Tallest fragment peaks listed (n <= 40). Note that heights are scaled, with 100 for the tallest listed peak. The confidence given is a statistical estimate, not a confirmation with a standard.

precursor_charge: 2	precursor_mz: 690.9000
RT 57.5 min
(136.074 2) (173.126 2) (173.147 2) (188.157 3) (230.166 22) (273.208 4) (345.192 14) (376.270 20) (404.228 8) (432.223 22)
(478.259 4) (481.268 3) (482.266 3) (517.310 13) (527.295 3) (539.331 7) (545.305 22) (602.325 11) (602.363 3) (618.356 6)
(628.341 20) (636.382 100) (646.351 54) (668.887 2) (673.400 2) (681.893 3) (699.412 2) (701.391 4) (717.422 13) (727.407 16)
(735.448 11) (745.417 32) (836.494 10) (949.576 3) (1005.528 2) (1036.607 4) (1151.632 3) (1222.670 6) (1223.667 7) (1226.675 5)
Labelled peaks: 636.382 y3 | 646.351 b4 | 745.417 b5 | 230.166 tag ion | 432.223 b2 | 545.305 b3 | 628.341 b4-H2O | 376.270 y1 | 727.407 b5-H2O | 345.192 b1 | 717.422 a5 | 517.310 a3 | 735.448 y4 | 836.494 y5 | 404.228 a2 | 539.331 y2 | 618.356 a4 | 1036.607 y7 | 527.295 b3-H2O | 681.893 precursor-H2O(2+) | 949.576 y6 | 1005.528 b7 | 136.074 Y immonium
Ranking: {"[TMT6plex]-N[Deamidated]SITVPYK[TMT6plex]": "99%"}
PTMs: a TMT 6/10/11-plex tag on the N-terminus, deamidation on N1 and a TMT 6/10/11-plex tag on K8
Formula: C58[13C]8H107N11[15N]2O18
Monoisotopic mass: 1379.8066 Da
Bonds covered: 7 of 7
Order taken from the database: none

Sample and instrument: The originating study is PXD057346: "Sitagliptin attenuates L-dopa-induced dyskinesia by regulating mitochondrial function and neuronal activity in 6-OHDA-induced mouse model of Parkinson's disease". Organism of origin: Mus musculus. Sample conditions: run type: fraction series; material: striatum; mixed conditions: vehicle + L-dopa and sitagliptin + L-dopa; fraction: fraction 01. Peptides were produced with trypsin as the protease. Recorded with HCD fragmentation (instrument: Orbitrap Exploris 240).